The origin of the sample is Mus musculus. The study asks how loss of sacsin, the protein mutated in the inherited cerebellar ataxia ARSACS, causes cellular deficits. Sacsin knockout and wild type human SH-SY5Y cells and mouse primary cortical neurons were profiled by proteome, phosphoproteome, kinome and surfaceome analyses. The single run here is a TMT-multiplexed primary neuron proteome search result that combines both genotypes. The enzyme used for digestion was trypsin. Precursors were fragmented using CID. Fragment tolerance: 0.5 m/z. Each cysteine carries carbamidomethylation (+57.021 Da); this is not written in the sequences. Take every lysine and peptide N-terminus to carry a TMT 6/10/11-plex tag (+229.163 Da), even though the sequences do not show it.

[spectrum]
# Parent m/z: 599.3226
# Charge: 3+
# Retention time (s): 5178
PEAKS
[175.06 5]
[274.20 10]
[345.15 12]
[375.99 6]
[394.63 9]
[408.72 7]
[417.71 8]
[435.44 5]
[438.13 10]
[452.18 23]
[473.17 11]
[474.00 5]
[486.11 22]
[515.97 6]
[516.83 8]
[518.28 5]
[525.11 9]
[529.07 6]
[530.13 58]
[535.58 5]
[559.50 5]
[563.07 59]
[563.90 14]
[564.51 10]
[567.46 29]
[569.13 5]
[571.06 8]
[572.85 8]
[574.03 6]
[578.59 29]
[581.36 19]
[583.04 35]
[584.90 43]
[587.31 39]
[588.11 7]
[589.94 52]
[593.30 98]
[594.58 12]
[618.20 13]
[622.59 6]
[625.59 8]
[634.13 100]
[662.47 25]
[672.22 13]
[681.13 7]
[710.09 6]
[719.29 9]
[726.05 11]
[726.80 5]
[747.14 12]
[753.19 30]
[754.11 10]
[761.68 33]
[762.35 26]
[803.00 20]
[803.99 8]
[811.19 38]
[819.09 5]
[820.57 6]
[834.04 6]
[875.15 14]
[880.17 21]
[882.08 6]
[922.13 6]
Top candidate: ILYNTSQECLAVR (prob. 0.90)
Monoisotopic mass: 1794.9501 Da | Explained intensity: 25% | Bond coverage: 4 of 12 | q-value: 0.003 | Protein's organism: Mus musculus
Interpreted peaks:
m/z 593.30: prec-H2O+++
m/z 589.94: b8++
m/z 811.19: b12++
m/z 761.68: b11++
m/z 753.19: b11-H2O++
m/z 618.20: y5
m/z 345.15: y3
m/z 274.20: y2
m/z 175.06: y1